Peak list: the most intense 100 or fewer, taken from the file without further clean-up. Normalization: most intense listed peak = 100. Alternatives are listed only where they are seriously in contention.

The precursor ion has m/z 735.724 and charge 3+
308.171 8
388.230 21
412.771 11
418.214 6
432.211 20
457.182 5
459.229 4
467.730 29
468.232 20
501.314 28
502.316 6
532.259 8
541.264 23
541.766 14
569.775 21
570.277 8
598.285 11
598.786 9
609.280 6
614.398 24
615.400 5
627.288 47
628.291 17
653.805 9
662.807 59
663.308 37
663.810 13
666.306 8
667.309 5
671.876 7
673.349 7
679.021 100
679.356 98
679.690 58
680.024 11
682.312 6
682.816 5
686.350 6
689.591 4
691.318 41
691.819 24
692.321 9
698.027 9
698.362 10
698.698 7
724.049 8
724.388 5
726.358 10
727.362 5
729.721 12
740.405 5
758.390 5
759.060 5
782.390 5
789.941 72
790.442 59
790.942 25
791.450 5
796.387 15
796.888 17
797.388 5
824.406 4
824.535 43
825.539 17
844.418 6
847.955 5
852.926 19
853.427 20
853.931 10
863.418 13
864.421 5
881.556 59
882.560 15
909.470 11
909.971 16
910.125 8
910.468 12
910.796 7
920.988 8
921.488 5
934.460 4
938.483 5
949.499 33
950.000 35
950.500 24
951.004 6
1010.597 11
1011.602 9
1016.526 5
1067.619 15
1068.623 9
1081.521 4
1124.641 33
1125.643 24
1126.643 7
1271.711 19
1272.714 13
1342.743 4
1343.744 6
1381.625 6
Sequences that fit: {"IGHGFDVHAFGGEGPIIIGGVR": "99%"}
Molecular formula: C101H153N29O27 | Backbone bonds with an ion: 16 of 21 | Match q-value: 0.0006 | Residues whose order the peaks leave open: F5-D6, P15-I16, G19-R22
Assigned peaks: 388.230 = y4; 501.314 = y5; 614.398 = y6; 824.535 = y8; 412.771 = y8++; 881.556 = y9; 1010.597 = y10; 1067.619 = y11; 1124.641 = y12; 1271.711 = y13; 1342.743 = y14; 671.876 = y14++; 740.405 = y15++; 789.941 = y16++; 920.988 = y18++; 949.499 = y19++; 679.021 = y20+++; 698.027 = y21+++; 308.171 = b3; 627.288 = b6; 726.358 = b7; 863.418 = b8; 432.211 = b8++; 934.460 = b9; 467.730 = b9++; 1081.521 = b10; 541.264 = b10++; 569.775 = b11++; 598.285 = b12++; 662.807 = b13++; 1381.625 = b14; 691.318 = b14++; 796.387 = b16++; 852.926 = b17++; 909.470 = b18++; 609.280 = b6-H2O; 532.259 = b10-H2O++; 653.805 = b13-H2O++; 682.312 = b14-H2O++; 698.362 = a7; 729.721 = precursor-H2O+++; 457.182 = internal HGFD; 468.232 = b9++ M+1; 502.316 = y5 M+1; 541.766 = b10++ M+1; 570.277 = b11++ M+1; 598.786 = b12++ M+1; 615.400 = y6 M+1; 628.291 = b6 M+1; 663.308 = b13++ M+1; 663.810 = b13++ M+2; 679.356 = y20+++ M+1; 679.690 = y20+++ M+2; 680.024 = y20+++ M+3; 682.816 = b14-H2O++ M+1; 691.819 = b14++ M+1; 692.321 = b14++ M+2; 727.362 = b7 M+1; 790.442 = y16++ M+1; 790.942 = y16++ M+2; 791.450 = y16++ M+3; 796.888 = b16++ M+1; 797.388 = b16++ M+2; 825.539 = y8 M+1; 853.427 = b17++ M+1; 853.931 = b17++ M+2; 864.421 = b8 M+1; 882.560 = y9 M+1; 909.971 = b18++ M+1; 910.468 = b18++ M+2; 921.488 = y18++ M+1; 950.000 = y19++ M+1; 950.500 = y19++ M+2; 951.004 = y19++ M+3; 1011.602 = y10 M+1; 1068.623 = y11 M+1; 1125.643 = y12 M+1; 1126.643 = y12 M+2; 1272.714 = y13 M+1; 1343.744 = y14 M+1

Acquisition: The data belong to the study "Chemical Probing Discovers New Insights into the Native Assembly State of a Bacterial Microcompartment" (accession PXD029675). Species of origin: Salmonella enterica subsp. enterica serovar Typhimurium str. LT2. Sample conditions: strain: LT2; treatment: DSSO cross-linker. Proteins were subjected to digestion with trypsin. How were the spectra acquired? On Orbitrap Fusion Lumos, using CID.